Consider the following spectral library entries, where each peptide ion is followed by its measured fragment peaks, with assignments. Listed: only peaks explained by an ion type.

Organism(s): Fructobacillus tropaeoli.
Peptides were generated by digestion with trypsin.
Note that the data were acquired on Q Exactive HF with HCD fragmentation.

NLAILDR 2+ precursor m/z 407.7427
  '86.097' '100' (Imm-L/I)
  '87.056' '7' (a_1)
  '88.040' '22' (Imm-D)
  '112.087' '3' (Imm-R-NH3)
  '157.134' '9' (LA-CO internal)
  '158.092' '3' (y_1-NH3)
  '175.119' '41' (y_1)
  '185.128' '10' (LA internal)
  '200.139' '94' (a_2)
  '211.107' '5' (b_2-NH3)
  '228.134' '26' (b_2)
  '273.120' '6' (y_2-NH3)
  '282.144' '4' (b_3-NH3)
  '290.146' '6' (y_2)
  '299.171' '10' (b_3)
  '386.204' '7' (y_3-NH3)
  '403.230' '22' (y_3)
  '516.314' '30' (y_4)
  '587.350' '58' (y_5)
Confidence: secure

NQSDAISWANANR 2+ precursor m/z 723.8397
  '84.045' '17' (Imm-Q-NH3)
  '86.097' '59' (Imm-L/I)
  '87.056' '73' (a_1)
  '101.071' '22' (Imm-Q)
  '175.118' '33' (y_1)
  '226.082' '85' (b_2-NH3)
  '243.108' '100' (b_2)
  '274.101' '11' (SDA internal)
  '289.160' '15' (y_2)
  '313.111' '12' (b_3-NH3)
  '330.138' '15' (b_3)
  '360.197' '14' (y_3)
  '428.142' '20' (b_4-NH3)
  '445.170' '18' (b_4)
  '474.242' '21' (y_4)
  '499.180' '17' (b_5-NH3)
  '516.208' '12' (b_5)
  '545.278' '26' (y_5)
  '731.360' '17' (y_6)
  '818.389' '28' (y_7)
Confidence: secure

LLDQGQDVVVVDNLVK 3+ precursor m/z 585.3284
  '72.081' '100' (Imm-V)
  '84.045' '3' (Imm-Q-NH3)
  '84.081' '2' (Imm-K-NH3)
  '86.097' '21' (Imm-L/I)
  '88.040' '2' (Imm-D)
  '129.102' '3' (y_1-H2O)
  '130.086' '3' (y_1-NH3)
  '147.113' '5' (y_1)
  '171.149' '8' (VV-CO internal)
  '199.145' '5' (VV internal)
  '199.180' '8' (a_2)
  '227.175' '4' (b_2)
  '230.077' '2' (DN internal)
  '244.093' '3' (DQ internal)
  '246.180' '2' (y_2)
  '301.114' '2' (DQG internal)
  '329.145' '4' (VDN internal)
  '343.162' '3' (QDV internal)
  '429.174' '2' (DQGQ internal)
  '442.229' '4' (QDVV internal)
  '473.308' '4' (y_4)
  '588.334' '5' (y_5)
  '687.402' '5' (y_6)
  '770.364' '3' (b_7)
  '786.473' '4' (y_7)
Confidence: secure